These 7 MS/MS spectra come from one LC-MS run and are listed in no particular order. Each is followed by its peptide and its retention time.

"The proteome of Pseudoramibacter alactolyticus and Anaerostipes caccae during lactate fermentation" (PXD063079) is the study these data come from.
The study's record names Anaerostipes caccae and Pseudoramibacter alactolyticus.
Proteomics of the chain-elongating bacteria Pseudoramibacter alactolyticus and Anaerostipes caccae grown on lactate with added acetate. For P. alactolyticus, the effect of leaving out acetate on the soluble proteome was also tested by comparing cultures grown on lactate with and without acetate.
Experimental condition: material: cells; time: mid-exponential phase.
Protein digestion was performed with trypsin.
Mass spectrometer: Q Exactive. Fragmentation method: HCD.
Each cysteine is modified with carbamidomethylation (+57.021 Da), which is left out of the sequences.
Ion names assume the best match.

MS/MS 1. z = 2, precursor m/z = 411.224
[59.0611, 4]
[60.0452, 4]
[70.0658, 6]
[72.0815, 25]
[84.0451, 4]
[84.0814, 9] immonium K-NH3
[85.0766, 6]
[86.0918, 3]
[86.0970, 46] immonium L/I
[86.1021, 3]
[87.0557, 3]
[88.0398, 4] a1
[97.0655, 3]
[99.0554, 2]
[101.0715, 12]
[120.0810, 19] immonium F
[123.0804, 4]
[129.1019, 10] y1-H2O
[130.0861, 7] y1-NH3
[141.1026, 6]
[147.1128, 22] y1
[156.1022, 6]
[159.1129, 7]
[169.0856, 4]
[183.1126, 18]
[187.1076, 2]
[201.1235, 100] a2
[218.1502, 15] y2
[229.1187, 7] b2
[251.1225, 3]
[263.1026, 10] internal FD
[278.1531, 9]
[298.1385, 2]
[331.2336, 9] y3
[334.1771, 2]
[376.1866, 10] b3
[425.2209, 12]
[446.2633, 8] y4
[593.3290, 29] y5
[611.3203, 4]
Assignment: DIFDLAK (very high, 99%)
Retention time: 37.7 min

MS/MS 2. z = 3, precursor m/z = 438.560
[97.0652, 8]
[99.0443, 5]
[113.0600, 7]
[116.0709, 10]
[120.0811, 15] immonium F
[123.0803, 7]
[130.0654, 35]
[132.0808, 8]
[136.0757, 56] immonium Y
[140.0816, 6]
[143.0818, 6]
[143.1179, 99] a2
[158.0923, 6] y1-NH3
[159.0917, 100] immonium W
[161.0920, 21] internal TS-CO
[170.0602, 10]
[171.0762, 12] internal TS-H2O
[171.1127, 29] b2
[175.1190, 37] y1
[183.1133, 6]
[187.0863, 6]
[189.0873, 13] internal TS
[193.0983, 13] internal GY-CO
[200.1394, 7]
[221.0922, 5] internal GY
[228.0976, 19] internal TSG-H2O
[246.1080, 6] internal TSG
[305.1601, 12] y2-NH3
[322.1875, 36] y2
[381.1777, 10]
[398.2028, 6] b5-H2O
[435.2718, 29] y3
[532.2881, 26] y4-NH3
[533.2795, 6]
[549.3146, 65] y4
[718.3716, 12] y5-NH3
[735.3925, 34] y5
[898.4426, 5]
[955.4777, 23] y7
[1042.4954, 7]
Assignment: AVTSGYWNLFR (very high, 99%)
Retention time: 47.9 min

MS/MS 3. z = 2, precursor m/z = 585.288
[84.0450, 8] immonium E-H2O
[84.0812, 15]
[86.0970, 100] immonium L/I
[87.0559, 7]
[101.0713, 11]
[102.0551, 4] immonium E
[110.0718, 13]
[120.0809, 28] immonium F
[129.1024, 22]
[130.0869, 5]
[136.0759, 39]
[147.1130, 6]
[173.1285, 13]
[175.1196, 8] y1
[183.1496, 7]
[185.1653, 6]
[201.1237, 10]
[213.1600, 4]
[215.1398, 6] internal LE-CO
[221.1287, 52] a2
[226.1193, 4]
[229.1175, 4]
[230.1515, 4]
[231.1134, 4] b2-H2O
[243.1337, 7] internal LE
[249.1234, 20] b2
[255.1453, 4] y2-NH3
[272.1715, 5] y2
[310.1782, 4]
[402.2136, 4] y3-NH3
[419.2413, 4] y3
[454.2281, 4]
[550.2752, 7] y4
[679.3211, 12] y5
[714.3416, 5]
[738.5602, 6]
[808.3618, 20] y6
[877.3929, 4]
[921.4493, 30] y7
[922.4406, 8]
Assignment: TFLEEMFPR (very high, 99%)
Retention time: 49.1 min

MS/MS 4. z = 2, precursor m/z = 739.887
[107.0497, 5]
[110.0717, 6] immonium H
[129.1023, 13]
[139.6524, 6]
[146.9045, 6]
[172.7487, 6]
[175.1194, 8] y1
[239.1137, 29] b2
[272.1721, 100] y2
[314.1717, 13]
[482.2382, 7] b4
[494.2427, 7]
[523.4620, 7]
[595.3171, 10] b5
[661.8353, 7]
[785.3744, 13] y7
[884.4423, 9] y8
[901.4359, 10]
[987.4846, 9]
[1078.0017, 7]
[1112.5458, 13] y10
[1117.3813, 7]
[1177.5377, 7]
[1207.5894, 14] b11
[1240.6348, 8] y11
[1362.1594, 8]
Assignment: THKDIVAPTEDPR (very high, 99%)
Retention time: 16.6 min

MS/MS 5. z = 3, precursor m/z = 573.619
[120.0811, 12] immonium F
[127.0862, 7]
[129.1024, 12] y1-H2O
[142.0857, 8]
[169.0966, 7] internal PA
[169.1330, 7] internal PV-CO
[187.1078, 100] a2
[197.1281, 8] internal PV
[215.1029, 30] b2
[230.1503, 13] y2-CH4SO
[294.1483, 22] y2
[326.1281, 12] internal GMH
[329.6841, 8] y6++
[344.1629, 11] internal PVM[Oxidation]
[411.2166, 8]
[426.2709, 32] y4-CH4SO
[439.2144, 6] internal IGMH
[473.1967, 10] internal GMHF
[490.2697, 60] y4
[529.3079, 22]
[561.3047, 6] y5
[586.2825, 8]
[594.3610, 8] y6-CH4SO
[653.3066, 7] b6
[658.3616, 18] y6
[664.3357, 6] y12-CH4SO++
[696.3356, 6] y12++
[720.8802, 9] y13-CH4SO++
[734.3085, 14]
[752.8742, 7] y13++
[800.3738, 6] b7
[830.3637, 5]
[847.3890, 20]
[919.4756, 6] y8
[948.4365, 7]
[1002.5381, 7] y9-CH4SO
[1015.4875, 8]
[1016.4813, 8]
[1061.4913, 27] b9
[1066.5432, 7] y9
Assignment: DVIGMHFFNPAPVM[Oxidation]K (very high, 99%)
Retention time: 44.6 min

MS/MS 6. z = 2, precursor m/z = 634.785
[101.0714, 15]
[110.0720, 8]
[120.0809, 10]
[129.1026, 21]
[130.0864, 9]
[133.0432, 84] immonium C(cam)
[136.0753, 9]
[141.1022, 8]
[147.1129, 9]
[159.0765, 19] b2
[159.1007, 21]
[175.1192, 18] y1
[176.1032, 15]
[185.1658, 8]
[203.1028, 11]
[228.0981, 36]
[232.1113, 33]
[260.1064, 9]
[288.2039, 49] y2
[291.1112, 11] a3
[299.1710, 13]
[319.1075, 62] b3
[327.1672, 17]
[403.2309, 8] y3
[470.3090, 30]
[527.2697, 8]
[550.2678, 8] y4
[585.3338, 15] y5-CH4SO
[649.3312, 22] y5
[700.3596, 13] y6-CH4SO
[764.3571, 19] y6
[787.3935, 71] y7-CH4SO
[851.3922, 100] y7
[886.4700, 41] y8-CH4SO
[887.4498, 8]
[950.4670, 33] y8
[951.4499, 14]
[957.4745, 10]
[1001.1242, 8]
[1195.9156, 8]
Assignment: TGCVSDVM[Oxidation]DLR (very high, 99%)
Retention time: 21.3 min

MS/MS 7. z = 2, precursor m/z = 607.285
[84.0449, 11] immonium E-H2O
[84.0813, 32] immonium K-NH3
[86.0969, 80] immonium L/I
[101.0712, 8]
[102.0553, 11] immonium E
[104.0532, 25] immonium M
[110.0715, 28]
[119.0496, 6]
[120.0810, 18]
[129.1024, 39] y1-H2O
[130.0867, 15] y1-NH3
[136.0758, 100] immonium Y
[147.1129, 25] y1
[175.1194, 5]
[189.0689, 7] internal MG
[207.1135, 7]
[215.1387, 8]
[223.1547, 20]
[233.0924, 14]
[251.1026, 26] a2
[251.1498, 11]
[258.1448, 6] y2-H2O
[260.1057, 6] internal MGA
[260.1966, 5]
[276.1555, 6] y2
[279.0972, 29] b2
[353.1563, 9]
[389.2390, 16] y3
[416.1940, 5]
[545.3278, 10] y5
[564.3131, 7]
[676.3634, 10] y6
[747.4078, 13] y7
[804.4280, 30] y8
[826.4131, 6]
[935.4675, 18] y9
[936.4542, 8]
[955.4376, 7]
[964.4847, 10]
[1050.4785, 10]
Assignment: YDMGAMGVLEK (very high, 99%)
Retention time: 35.1 min